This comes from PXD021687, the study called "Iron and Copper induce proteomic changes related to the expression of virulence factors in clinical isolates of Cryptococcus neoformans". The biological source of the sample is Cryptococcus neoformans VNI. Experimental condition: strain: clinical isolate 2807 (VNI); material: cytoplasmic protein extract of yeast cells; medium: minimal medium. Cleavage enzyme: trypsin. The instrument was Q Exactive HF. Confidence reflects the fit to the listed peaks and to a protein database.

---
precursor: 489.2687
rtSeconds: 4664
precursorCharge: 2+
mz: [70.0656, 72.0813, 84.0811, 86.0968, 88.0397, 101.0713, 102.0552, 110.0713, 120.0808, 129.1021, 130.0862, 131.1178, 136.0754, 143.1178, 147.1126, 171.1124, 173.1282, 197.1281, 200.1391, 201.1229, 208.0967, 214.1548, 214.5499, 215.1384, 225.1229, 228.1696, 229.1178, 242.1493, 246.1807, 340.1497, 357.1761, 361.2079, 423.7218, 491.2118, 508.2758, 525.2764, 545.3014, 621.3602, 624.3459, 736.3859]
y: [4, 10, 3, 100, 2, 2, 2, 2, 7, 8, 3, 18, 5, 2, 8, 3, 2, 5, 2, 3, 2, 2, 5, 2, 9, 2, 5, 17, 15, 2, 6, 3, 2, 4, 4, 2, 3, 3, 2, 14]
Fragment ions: V immonium at 72.0813, K-NH3 immonium at 84.0811, L/I immonium at 86.0968, D immonium at 88.0397, Q immonium at 101.0713, F immonium at 120.0808, y1-H2O at 129.1021, y1-NH3 at 130.0862, y1 at 147.1126, internal DI-CO at 201.1229, a2 at 214.1548, b2-NH3 at 225.1229, y2-H2O at 228.1696, internal DI at 229.1178, b2 at 242.1493, y2 at 246.1807, b3-NH3 at 340.1497, b3 at 357.1761, y3 at 361.2079, y7-H2O 2+ at 423.7218, internal DIFD at 491.2118, y4 at 508.2758, y5 at 621.3602, y6 at 736.3859
Candidate sequences:
  LQDIFDVK (confident, 99%)
Mods: none
Molecular formula: C45H72N10O14
Intensity explained: 79%
Bond coverage: 6 of 7
Precursor neutral mass: 976.523 Da